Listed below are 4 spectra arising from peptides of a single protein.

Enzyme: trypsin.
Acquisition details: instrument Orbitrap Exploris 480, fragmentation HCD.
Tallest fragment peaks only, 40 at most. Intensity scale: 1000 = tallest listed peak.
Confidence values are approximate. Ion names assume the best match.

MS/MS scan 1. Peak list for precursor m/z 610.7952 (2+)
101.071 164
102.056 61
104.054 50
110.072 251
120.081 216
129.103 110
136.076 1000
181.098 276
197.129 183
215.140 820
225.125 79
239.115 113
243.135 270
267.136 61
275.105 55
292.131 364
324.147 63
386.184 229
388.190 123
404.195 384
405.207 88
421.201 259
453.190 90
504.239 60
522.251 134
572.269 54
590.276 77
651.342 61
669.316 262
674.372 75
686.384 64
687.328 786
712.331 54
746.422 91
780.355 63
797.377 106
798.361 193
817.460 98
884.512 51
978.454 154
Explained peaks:
267.136: y2
404.195: y3
590.276: y4
687.328: y5
978.454: y7
243.135: b2
386.184: y3-H2O
572.269: y4-H2O
669.316: y5-H2O
797.377: y6-H2O
798.361: y6-NH3
225.125: b2-H2O
388.190: b3-H2O
102.056: a1
215.140: a2
239.115: int. HT
292.131: int. YQ
324.147: int. WH
421.201: int. PWH
522.251: int. PWHT
101.071: imm Q
110.072: imm H
120.081: imm F
136.076: imm Y
Sequences that fit:
  EIYQPWHTF, confident, 99%

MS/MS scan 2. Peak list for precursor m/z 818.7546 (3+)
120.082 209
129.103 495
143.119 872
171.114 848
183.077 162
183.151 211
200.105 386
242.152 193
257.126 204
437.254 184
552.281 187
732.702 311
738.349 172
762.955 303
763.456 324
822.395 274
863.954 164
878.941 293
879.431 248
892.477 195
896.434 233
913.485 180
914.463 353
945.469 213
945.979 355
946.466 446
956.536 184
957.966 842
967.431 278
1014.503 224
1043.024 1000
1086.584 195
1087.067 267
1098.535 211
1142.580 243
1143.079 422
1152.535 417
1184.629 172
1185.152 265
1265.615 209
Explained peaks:
437.254: y3
552.281: y4
738.349: y6
967.431: y8
1152.535: y10
1265.615: y11
822.395: y14++
878.941: y15++
914.463: y16++
957.966: y17++
1014.503: y18++
1043.024: y19++
1142.580: y21++
171.114: b2
242.152: b3
1098.535: y20-NH3++
143.119: a2
200.105: int. AQ
257.126: int. AQG
1143.079: y21++ M+1
Sequences that fit:
  AVAQGLSAINTYLGKNDADDYVR, confident, 99%

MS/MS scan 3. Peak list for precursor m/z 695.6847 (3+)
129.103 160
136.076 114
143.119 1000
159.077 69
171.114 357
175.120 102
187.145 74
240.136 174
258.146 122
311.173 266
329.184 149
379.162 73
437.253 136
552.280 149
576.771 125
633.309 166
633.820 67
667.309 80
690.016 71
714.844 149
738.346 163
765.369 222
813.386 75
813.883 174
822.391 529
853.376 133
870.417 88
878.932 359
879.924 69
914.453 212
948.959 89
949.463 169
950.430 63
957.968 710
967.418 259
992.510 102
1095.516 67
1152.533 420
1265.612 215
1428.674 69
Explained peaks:
175.120: y1
437.253: y3
552.280: y4
667.309: y5
738.346: y6
853.376: y7
967.418: y8
1095.516: y9
1152.533: y10
576.771: y10++
1265.612: y11
633.309: y11++
1428.674: y12
714.844: y12++
765.369: y13++
822.391: y14++
878.932: y15++
914.453: y16++
957.968: y17++
171.114: b2
258.146: b3
329.184: b4
813.386: y14-H2O++
813.883: y14-NH3++
870.417: y15-NH3++
948.959: y17-H2O++
949.463: y17-NH3++
240.136: b3-H2O
311.173: b4-H2O
143.119: a2
159.077: int. SA
379.162: int. NTY
136.076: imm Y
Sequences that fit:
  GLSAINTYLGKNDADDYVR, confident, 99%

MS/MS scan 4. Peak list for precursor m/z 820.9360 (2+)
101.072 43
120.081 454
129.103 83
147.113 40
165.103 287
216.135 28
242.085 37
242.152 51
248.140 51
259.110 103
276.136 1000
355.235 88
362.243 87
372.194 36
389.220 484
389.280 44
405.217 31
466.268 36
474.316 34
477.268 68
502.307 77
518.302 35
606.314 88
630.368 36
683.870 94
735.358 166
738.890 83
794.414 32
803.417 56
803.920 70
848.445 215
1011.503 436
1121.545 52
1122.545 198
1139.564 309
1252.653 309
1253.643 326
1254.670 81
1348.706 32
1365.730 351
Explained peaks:
147.113: y1
362.243: y3
477.268: y4
606.314: y5
735.358: y6
848.445: y7
1011.503: y8
1139.564: y9
1252.653: y10
1365.730: y11
276.136: b2
389.220: b3
502.307: b4
630.368: b5
129.103: y1-H2O
1121.545: y9-H2O
1122.545: y9-NH3
1348.706: y11-NH3
738.890: y12-NH3++
259.110: b2-NH3
372.194: b3-NH3
248.140: a2
216.135: int. SK
242.152: int. QL
355.235: int. QLL
405.217: int. LQY
518.302: int. LLQY
101.072: imm Q
120.081: imm F
Sequences that fit:
  FQLLQYLEEDSKK, confident, 99%

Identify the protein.
Adenylyl-sulfate reductase subunit alpha (aprA, A0A4P6HRV0, Solidesulfovibrio carbinolicus).

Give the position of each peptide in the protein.
AVAQGLSAINTYLGKNDADDYVR (69-91), GLSAINTYLGKNDADDYVR (73-91), EIYQPWHTF (510-518), FQLLQYLEEDSKK (570-582).

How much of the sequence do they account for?
45 of 666 residues, which is 7%.